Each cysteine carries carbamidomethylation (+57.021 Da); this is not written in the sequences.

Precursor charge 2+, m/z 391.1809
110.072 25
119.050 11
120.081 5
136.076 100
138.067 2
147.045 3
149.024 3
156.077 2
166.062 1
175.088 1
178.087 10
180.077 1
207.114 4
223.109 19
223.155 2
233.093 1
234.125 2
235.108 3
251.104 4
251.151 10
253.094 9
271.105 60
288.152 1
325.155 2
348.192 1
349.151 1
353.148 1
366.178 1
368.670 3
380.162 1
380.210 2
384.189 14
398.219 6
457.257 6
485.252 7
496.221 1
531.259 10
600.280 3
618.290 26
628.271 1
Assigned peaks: 110.072 = imm H, 120.081 = imm F, 136.076 = imm Y, 207.114 = internal-SF-28, 223.109 = a2, 223.155 = internal-LH-28, 233.093 = b2-18, 235.108 = internal-SF, 251.104 = b2, 251.151 = internal-LH, 253.094 = y2-18, 271.105 = y2, 348.192 = internal-SFL, 366.178 = y3-18, 380.162 = b3-18, 384.189 = y3, 398.219 = internal-FLH, 485.252 = internal-SFLH, 531.259 = y4, 600.280 = y5-18, 618.290 = y5
Possible peptides: {"YSFLHD": 0.95}
Mods: none | Calculated mass: 780.3443 Da | Matched intensity: 85%

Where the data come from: The sample analysed here came from Homo sapiens. Fragmentation was done with HCD.